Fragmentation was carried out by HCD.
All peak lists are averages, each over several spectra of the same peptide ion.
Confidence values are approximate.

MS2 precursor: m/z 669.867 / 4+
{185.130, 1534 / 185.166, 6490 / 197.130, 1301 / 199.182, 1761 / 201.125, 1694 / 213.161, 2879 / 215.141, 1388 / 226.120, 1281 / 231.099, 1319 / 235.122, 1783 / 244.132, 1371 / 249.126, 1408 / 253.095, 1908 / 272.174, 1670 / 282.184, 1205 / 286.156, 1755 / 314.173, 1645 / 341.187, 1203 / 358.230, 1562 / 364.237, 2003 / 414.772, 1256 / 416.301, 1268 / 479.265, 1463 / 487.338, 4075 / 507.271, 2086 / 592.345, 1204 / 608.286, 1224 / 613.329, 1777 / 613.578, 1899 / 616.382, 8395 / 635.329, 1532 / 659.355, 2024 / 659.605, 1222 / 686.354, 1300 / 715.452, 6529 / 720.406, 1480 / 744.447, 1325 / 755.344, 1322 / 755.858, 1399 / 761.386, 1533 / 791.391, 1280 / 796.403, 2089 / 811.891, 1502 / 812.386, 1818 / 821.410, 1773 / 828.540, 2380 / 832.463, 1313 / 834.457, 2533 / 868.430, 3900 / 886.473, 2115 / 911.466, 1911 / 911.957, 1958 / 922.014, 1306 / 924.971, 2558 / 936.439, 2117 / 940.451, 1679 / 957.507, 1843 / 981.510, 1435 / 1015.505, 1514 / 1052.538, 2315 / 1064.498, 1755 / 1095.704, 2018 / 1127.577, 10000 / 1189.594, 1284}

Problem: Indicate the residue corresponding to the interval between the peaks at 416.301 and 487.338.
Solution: It works out to 71.037, which fits alanine (A) (residue mass 71.037).

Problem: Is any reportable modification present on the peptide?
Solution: No, nothing to report.

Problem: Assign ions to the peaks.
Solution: y3+ = 416.30, y4+ = 487.34, y5+ = 616.38, y6+ = 715.45, y6++ = 358.23, y7+ = 828.54, y7++ = 414.77, y10+ = 1095.70, y14++ = 744.45, y17++ = 922.01, y22++++ = 613.33, b3+ = 364.24, b4+ = 479.27, b5+ = 592.35, b6+ = 720.41, b7+ = 834.46, b10+ = 1189.59, b14++ = 791.39, b16++ = 868.43, b17++ = 924.97, b18++ = 981.51, a2+ = 199.18, APG internal = 226.12, EAL internal = 314.17, y22++++ isotope = 613.58

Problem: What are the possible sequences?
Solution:
  IIHDLQNPEEPHSAPGILVEALKR: confident